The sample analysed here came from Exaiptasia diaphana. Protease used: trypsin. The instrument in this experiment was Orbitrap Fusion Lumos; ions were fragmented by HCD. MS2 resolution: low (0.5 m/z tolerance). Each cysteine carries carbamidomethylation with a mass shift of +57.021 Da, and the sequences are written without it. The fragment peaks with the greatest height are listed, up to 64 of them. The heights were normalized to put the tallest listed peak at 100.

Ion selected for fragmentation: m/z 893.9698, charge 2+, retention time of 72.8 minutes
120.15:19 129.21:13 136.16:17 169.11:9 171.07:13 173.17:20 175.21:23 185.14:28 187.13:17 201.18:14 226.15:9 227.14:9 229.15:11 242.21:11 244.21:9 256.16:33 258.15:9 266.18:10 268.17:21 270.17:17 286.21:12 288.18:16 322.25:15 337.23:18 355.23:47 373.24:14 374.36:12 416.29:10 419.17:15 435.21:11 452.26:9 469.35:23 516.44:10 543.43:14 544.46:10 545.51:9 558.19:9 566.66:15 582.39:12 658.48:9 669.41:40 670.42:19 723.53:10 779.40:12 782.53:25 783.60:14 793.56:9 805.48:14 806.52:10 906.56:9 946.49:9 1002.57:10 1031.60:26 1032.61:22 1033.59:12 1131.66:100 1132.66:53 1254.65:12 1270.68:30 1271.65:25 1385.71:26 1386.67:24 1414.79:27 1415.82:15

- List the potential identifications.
  (ac)-AATSPSVPQLFTELQR
How sure: very high

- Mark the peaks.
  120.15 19 F immonium
129.21 13 ?
136.16 17 ?
169.11 9 ?
171.07 13 ?
173.17 20 ?
175.21 23 y1+
185.14 28 b2+
187.13 17 ?
201.18 14 ?
226.15 9 ?
227.14 9 ?
229.15 11 ?
242.21 11 ?
244.21 9 ?
256.16 33 ?
258.15 9 a3+
266.18 10 ?
268.17 21 b3-H2O+
270.17 17 ?
286.21 12 b3+
288.18 16 ?
322.25 15 ?
337.23 18 ?
355.23 47 b4-H2O+
373.24 14 b4+
374.36 12 ?
416.29 10 y3+
419.17 15 ?
435.21 11 ?
452.26 9 b5-H2O+
469.35 23 ?
516.44 10 ?
543.43 14 ?
544.46 10 ?
545.51 9 ?
558.19 9 ?
566.66 15 y9++
582.39 12 ?
658.48 9 ?
669.41 40 ?
670.42 19 ?
723.53 10 ?
779.40 12 ?
782.53 25 ?
783.60 14 ?
793.56 9 y6+
805.48 14 ?
806.52 10 ?
906.56 9 y7+
946.49 9 ?
1002.57 10 ?
1031.60 26 ?
1032.61 22 ?
1033.59 12 ?
1131.66 100 y9+
1132.66 53 y9+ M+1
1254.65 12 ?
1270.68 30 ?
1271.65 25 ?
1385.71 26 ?
1386.67 24 ?
1414.79 27 y12+
1415.82 15 y12+ M+1

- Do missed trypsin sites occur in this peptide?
  No, none.

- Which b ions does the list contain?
  b2, b3 and b4.

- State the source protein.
  Signal recognition particle subunit SRP72 (A0A913WPY1), residues 2 to 17 (other genes whose proteins hold it: 2).

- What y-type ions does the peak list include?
  y1, y3, y6, y7, y9 and y12.